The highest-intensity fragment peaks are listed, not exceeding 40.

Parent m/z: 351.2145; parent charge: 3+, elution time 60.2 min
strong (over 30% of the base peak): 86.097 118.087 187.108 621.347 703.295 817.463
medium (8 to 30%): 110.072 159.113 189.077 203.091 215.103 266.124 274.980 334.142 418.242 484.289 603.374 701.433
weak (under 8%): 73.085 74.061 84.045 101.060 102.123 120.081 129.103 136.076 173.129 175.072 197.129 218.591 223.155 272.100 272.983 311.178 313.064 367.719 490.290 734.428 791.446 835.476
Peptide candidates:
#1 DVIRHITVV 99%
Chemical formula: C47H82N14O13
Backbone bonds with an ion: 6 of 8
Residues the ladder does not order: D1-V2, I3-R4
Fragment matches: 86.097 is imm. L/I, 621.347 is b5, 817.463 is b7-H2O, 118.087 is y1, 187.108 is a2, 110.072 is imm. H, 484.289 is b4, 418.242 is b7 2+, 215.103 is b2, 835.476 is b7, 734.428 is b6, 367.719 is b6 2+, 311.178 is b5 2+, 74.061 is imm. T

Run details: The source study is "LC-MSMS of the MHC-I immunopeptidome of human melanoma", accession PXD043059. Sample species: Homo sapiens. Sample details: extract: MHC class I immunoprecipitated peptides. No protease digestion was performed before the peptides were measured. The mass spectrometer used for acquisition was orbitrap.